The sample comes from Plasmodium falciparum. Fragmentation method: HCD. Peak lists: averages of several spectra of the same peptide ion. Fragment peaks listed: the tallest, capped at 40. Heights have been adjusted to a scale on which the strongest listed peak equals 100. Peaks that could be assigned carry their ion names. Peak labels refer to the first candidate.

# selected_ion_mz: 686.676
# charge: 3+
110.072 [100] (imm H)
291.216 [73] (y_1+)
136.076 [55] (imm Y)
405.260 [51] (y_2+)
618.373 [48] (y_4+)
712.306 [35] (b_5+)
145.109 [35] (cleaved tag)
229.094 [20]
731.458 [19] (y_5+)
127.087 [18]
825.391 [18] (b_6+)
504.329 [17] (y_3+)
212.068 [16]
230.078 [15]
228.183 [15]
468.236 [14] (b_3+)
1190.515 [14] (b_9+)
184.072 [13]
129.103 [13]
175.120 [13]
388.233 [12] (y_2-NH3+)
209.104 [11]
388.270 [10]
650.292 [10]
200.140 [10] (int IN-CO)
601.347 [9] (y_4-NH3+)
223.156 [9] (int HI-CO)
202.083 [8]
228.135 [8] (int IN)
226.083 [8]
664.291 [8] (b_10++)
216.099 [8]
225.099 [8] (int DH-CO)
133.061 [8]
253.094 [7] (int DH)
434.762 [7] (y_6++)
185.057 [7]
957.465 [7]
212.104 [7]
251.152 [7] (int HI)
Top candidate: (itraq4)-HADEDIYSDHINVNK(itraq4) [99%]
PTMs: an iTRAQ 4-plex tag on the N-terminus and an iTRAQ 4-plex tag on K15; Formula: C83[13C]6H136N24[15N]2O30; Intensity explained: 73%; Backbone bonds with an ion: 9 of 14